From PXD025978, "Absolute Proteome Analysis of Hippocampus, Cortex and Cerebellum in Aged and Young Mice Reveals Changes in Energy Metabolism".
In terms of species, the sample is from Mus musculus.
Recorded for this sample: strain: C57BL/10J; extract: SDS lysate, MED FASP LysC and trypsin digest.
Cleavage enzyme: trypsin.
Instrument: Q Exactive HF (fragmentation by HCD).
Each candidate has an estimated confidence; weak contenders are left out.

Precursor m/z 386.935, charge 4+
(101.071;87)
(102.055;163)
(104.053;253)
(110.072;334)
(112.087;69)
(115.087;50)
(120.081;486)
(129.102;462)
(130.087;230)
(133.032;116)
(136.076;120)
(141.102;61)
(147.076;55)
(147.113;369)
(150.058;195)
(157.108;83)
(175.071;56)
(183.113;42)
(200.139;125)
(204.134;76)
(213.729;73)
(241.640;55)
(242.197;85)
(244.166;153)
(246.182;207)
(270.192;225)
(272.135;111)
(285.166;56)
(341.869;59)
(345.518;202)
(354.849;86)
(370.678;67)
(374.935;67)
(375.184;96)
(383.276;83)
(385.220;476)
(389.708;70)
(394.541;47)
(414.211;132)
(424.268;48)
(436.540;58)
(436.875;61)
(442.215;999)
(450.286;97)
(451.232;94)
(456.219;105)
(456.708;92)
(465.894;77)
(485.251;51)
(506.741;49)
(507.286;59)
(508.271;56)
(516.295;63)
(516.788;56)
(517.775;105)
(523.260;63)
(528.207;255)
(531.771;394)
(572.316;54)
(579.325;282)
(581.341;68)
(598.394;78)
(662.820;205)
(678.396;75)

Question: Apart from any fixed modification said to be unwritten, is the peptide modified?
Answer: No modifications to list.

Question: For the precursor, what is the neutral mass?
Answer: By the relation M = (m/z − 1.00728) × 4, M is 1543.711 Da.

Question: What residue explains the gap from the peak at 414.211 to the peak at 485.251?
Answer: The peaks are 71.040 apart, matching alanine (A) with residue mass 71.037.

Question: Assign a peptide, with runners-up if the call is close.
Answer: RQEAHRFHFDAM
Certainty: 99%

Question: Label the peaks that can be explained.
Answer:
ion	m/z
y1+	150.06
b2+	285.17
b3+	414.21
b4+	485.25
b6++	389.71
b8++	531.77
b8+++	354.85
b10++	662.82
b10+++	442.22
b11+++	465.89
b8-NH3++	523.26
immonium Q	101.07
immonium E	102.06
immonium M	104.05
immonium H	110.07
immonium R-NH3	112.09
immonium F	120.08

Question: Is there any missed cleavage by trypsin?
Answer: The number of missed sites is 2: after R1 and R6.

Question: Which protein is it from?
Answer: T-cell immunomodulatory protein (Itfg1, Q99KW9), residues 599 to 610.

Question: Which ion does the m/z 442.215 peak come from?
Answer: That peak, m/z 442.215, is b10+++: the first 10 residues (RQEAHRFHFD), charge 3+.

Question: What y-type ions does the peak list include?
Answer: y1.